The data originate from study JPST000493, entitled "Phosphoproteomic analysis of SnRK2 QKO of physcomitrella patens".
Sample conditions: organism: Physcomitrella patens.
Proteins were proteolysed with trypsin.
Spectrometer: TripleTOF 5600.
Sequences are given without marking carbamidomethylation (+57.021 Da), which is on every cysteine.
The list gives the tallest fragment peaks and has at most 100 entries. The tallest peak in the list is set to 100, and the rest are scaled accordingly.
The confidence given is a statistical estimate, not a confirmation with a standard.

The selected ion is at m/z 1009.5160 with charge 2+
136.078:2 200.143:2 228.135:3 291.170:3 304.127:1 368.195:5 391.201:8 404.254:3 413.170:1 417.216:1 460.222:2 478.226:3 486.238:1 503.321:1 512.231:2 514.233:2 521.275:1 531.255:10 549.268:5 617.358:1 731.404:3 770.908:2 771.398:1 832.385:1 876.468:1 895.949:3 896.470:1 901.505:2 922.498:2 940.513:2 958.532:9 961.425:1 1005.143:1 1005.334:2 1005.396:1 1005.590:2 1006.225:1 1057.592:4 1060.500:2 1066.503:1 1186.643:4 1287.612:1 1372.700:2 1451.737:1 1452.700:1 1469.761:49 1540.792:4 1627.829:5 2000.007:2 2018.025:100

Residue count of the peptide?
20 residues.

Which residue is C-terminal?
It is lysine (K).

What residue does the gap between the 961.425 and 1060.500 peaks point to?
Taking the difference yields 99.075, in agreement with valine (V), residue mass 99.068.

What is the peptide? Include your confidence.
* NLYSAPGEEVGGINNVLGSK - 0.99

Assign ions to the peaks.
136.078: immonium Y
200.143: a(2)
228.135: b(2)
291.170: y(3)
391.201: b(3)
404.254: y(4)
413.170: internal-PGEE
460.222: b(4)-H2O
478.226: b(4)
503.321: y(5)
521.275: a(5)
531.255: b(5)-H2O
549.268: b(5)
617.358: y(6)
731.404: y(7)
770.908: y(16)++
832.385: b(8)
895.949: y(18)++
901.505: y(9)
940.513: y(10)-H2O
958.532: y(10)
961.425: b(9)
1057.592: y(11)
1060.500: b(10)
1186.643: y(12)
1287.612: b(13)
1372.700: y(14)
1451.737: y(15)-H2O
1469.761: y(15)
1540.792: y(16)
1627.829: y(17)
2018.025: prec

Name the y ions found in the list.
y3, y4, y5, y6, y7, y9, y10, y11, y12, y14, y15, y16, y17 and y18.

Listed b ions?
b2, b3, b4, b5, b8, b9, b10 and b13.

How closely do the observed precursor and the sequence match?
With a calculated m/z of 1009.5131, the error comes to +2.9 ppm.